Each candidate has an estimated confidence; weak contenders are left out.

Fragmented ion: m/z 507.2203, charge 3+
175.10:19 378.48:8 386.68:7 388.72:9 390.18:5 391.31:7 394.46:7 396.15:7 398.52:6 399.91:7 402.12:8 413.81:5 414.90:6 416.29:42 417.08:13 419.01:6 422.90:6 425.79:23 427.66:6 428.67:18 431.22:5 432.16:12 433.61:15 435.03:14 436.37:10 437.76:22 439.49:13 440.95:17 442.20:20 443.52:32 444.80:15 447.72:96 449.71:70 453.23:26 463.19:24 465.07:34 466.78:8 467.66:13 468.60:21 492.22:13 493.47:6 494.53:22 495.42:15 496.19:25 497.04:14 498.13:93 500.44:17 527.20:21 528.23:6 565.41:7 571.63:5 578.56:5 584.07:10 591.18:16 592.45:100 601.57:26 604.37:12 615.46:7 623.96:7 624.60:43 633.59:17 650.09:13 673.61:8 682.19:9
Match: RSFS(ph)SQRPGM(ox)DR
Match probability: 45%
Other contenders: RSFSS(ph)QRPGM(ox)DR (prob. 45%); RS(ph)FSSQRPGM(ox)DR (prob. 5%)
Same sequence; the site is what is uncertain.
Species: Mus musculus
Fragment assignments (top candidate):
175.10 19 y1
378.48 8 ?
386.68 7 ?
388.72 9 ?
390.18 5 ?
391.31 7 b3
394.46 7 ?
396.15 7 ?
398.52 6 ?
399.91 7 ?
402.12 8 ?
413.81 5 ?
414.90 6 ?
416.29 42 b7-H3PO4 2+
417.08 13 ?
419.01 6 ?
422.90 6 ?
425.79 23 ?
427.66 6 ?
428.67 18 ?
431.22 5 ?
432.16 12 ?
433.61 15 ?
435.03 14 ?
436.37 10 ?
437.76 22 ?
439.49 13 ?
440.95 17 ?
442.20 20 ?
443.52 32 ?
444.80 15 ?
447.72 96 ?
449.71 70 ?
453.23 26 ?
463.19 24 ?
465.07 34 b7 2+ or b8-H3PO4 2+
466.78 8 ?
467.66 13 ?
468.60 21 ?
492.22 13 ?
493.47 6 ?
494.53 22 ?
495.42 15 ?
496.19 25 ?
497.04 14 ?
498.13 93 ?
500.44 17 ?
527.20 21 ?
528.23 6 ?
565.41 7 y9 2+
571.63 5 ?
578.56 5 ?
584.07 10 ?
591.18 16 y5
592.45 100 ?
601.57 26 ?
604.37 12 ?
615.46 7 ?
623.96 7 ?
624.60 43 b11-H3PO4 2+
633.59 17 ?
650.09 13 ?
673.61 8 ?
682.19 9 y11 2+

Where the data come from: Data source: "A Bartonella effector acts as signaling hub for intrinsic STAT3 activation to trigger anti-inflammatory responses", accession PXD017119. The sample comes from Mus musculus. Conditions of this sample: strain: JAWS II; extract: TiO2 phosphopeptide enrichment. For these measurements the instrument was LTQ Orbitrap Elite. MS2 resolution: low (0.5 m/z tolerance).